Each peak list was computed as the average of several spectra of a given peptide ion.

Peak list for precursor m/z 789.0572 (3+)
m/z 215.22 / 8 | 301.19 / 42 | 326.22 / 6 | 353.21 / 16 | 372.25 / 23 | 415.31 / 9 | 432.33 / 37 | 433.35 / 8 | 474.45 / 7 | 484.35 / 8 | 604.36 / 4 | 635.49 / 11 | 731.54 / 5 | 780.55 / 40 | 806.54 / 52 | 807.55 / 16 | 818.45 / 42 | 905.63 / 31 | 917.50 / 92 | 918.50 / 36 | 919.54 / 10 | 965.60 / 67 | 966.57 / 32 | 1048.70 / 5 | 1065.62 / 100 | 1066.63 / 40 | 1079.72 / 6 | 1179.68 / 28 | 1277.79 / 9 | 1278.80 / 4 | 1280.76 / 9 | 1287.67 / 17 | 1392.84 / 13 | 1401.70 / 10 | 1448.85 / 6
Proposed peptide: VHEHEADVPASDLWAIYGSLR
Confidence: fairly confident
Lower-ranked matches: nothing close
Modifications: none
Elemental formula: C106H157N29O33
Intensity explained: 44%
Order not fixed by the main ion series: V1-D7, P9-A10, S11-D12, W14-Y17, G18-R21
Annotated peaks: 432.33 -> y4, 965.60 -> y8, 1280.76 -> y11 +SDL, 1448.85 -> y13 +PA, 818.45 -> b7, 917.50 -> b8 +V, 1287.67 -> b12, 415.31 -> y4-NH3, 474.45 -> y8-H2O++, 635.49 -> b12-H2O++, 604.36 -> a5, 433.35 -> y4 13C, 918.50 -> b8 13C, 966.57 -> y8 13C

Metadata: The material is from Zea mays. Fragmentation technique: HCD. Fragment m/z values are accurate only to about 0.5.